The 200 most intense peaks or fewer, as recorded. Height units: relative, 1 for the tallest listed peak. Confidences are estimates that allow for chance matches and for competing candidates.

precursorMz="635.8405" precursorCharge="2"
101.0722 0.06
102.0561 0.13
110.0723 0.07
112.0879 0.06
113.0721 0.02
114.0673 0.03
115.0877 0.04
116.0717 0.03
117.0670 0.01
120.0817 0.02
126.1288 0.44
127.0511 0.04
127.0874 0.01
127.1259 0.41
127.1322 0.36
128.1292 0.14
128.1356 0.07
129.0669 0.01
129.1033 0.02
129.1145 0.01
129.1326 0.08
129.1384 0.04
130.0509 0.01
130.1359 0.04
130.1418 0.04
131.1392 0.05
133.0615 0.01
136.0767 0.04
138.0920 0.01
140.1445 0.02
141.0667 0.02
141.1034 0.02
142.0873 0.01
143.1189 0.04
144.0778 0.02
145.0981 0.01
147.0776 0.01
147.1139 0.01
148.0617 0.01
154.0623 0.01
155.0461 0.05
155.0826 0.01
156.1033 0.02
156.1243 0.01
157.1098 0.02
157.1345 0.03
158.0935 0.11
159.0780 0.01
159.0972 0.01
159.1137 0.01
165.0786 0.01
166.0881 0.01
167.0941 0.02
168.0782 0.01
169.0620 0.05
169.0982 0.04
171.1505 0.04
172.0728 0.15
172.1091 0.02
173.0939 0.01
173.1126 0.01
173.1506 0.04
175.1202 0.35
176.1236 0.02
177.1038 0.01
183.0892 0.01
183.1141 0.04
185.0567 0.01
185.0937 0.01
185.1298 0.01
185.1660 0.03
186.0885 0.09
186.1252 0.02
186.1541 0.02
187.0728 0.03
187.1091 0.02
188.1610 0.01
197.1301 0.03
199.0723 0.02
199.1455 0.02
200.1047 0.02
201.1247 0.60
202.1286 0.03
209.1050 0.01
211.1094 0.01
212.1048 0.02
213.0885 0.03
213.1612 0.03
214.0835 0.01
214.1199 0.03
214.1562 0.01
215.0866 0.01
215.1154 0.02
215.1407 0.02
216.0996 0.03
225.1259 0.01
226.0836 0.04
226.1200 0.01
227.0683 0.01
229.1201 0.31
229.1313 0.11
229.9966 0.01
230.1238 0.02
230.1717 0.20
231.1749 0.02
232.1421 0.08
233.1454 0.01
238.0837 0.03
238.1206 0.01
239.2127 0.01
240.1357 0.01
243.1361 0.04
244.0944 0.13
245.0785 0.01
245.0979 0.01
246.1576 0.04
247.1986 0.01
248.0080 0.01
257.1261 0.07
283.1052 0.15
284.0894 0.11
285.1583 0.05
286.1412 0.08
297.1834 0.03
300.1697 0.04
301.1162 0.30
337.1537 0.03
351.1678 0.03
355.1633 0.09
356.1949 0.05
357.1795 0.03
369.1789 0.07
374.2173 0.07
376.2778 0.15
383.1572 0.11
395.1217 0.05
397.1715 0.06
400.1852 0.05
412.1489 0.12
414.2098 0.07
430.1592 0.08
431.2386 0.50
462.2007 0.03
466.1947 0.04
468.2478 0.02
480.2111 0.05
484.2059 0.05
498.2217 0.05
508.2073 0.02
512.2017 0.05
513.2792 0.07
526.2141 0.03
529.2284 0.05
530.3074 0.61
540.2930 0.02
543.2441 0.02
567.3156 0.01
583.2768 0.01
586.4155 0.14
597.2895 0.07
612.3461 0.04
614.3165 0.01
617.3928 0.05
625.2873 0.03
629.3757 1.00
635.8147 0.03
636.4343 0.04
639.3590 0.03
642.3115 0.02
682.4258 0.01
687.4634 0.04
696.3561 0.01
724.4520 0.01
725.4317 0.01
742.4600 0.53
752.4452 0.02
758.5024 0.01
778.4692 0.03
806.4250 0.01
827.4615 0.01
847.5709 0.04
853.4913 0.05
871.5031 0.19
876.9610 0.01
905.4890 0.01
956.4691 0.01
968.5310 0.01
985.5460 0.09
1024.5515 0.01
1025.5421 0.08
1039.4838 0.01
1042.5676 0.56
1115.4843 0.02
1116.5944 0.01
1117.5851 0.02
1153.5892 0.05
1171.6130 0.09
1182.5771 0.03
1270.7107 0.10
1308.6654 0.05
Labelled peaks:
y1 +R: 175.12
y2 +A: 246.16
y4 +GA: 374.22
y5 +G: 431.24
y6 +V: 530.31
y7 +V: 629.38
y8 +I: 742.46
y9 +E: 871.50
y10 +N: 985.55
y11 +G: 1042.57
y12 +E: 1171.61
b2 +VE: 229.12
b3 +G: 286.14
b4 +N: 400.19
b5 +E: 529.23
b6 +I: 642.31
y1-H2O: 157.11
y1-NH3: 158.09
y2-NH3: 229.13
y3-NH3: 300.17
y5-NH3: 414.21
y6-NH3: 513.28
y7-NH3: 612.35
y8-NH3: 725.43
y9-H2O: 853.49
y11-H2O: 1024.55
b2-H2O: 211.11
b4-NH3: 383.16
b5-NH3: 512.20
b6-NH3: 625.29
a2: 201.12
a6: 614.32
internal GA-CO: 101.07
internal GA: 129.07
internal GN-CO: 144.08
internal EG-CO: 159.08
internal EG-H2O: 169.06
internal VV-CO: 171.15
internal GN: 172.07
internal IV-CO: 185.17
internal GGA: 186.09
internal EG: 187.07
internal VV: 199.15
internal GAA: 200.10
internal IV: 213.16
internal VGG: 214.12
internal EI-CO: 215.14
internal NE-CO: 216.10
internal EI-H2O: 225.13
internal NE-H2O: 226.08
internal EI: 243.14
internal NE: 244.09
internal GGAA: 257.13
internal EGN-H2O: 283.11
internal VGGA: 285.16
internal EGN: 301.12
internal NEI: 357.18
internal EGNE: 430.16
immonium E: 102.06
immonium R-NH3: 112.09
immonium R: 129.11
reporter ion: 126.13
reporter ion: 127.13
reporter ion: 127.13
reporter ion: 128.13
reporter ion: 128.14
reporter ion: 129.13
reporter ion: 129.14
reporter ion: 130.14
reporter ion: 130.14
reporter ion: 131.14
y1-NH3+i: 159.10
y1+i: 176.12
a2+i: 202.13
b2+i: 230.12
internal NE+i: 245.10
Putative peptide: VEGNEIVVGGAAR (secure)
Modifications: none
Mass error: -1.0 ppm
Explained intensity: 72%
Bonds covered: 11 of 12
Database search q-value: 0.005
From protein: Carbon monoxide dehydrogenase homolog, medium chain (coxM1, Q0KEI4)
Taxon: Cupriavidus necator

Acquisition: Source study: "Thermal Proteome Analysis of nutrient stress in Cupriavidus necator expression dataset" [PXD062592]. The sample is from Cupriavidus necator H16. The sample: strain: H16; material: cells. Digestion: trypsin. Instrument used: Q Exactive. Fragment peaks have been charge-reduced to 1+ wherever their charge could be determined.